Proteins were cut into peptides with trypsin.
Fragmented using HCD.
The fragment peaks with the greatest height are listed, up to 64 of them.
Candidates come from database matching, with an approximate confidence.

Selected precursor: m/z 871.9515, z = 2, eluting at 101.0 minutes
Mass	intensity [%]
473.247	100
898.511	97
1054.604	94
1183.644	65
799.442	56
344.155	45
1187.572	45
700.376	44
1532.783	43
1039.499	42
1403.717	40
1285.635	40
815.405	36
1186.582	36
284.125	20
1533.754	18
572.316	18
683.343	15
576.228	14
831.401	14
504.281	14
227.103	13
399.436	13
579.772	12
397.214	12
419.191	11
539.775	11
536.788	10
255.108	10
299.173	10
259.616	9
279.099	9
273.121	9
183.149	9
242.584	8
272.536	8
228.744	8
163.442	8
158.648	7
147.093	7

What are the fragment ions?
ion	m/z
y4	473.247
y5 +V	572.316
y6 +Q	700.376
y7 +V	799.442
y8 +V	898.511
y10 +GV	1054.604
y11 +E	1183.644
y13 +GY	1403.717
y14 +E	1532.783
b4	397.214
y6-17	683.343
a2	183.149
int PE	227.103
int PEG	284.125
int PEGYE	576.228

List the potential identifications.
IPEGYEGVVVQVPNSR
Estimated probability: 90%